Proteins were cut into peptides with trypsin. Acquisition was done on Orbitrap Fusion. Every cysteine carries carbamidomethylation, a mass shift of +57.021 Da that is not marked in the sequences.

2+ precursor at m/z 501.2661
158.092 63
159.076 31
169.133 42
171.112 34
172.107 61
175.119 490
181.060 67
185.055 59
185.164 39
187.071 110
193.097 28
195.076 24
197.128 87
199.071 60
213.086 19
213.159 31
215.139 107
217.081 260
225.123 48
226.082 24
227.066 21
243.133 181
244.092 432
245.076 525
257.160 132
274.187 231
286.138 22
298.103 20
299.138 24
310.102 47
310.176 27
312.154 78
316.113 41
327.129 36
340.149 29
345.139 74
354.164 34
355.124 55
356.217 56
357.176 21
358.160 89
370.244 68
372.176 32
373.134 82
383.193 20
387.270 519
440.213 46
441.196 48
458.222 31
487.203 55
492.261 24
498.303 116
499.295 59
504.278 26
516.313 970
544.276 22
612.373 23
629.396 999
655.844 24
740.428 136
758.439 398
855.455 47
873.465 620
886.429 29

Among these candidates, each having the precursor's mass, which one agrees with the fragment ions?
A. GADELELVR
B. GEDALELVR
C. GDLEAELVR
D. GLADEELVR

A, peptide GADELELVR. b and y ions matched to peaks: 9 for A, 7 for B, 5 for C and 6 for D.

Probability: 99%
Fragment ions:
* 629.396 = y5
* 516.313 = y4
* 873.465 = y7
* 245.076 = int(DE)
* 387.270 = y3
* 175.119 = y1
* 244.092 = b3
* 758.439 = y6
* 217.081 = int(DE-CO)
* 274.187 = y2
* 243.133 = int(EL)
* 740.428 = y6-H2O
* 257.160 = y2-NH3
* 498.303 = y4-H2O
* 187.071 = int(AD)
* 215.139 = int(EL-CO)
* 358.160 = int(DEL)
* 373.134 = b4
* 345.139 = a4
* 370.244 = y3-NH3
* 158.092 = y1-NH3
* 356.217 = int(LEL)
* 487.203 = int(DELE)
* 355.124 = b4-H2O
* 225.123 = int(EL-H2O)
* 855.455 = y7-H2O
* 316.113 = int(ADE)
* 185.164 = int(LV-CO)
* 354.164 = int(ELE-H2O)
* 372.176 = int(ELE)
* 159.076 = int(AD-CO)
* 213.159 = int(LV)
* 340.149 = int(DEL-H2O)
* 226.082 = b3-H2O
* 492.261 = prec-H2O++
* 612.373 = y5-NH3
* 227.066 = int(DE-H2O)
* 298.103 = int(ADE-H2O)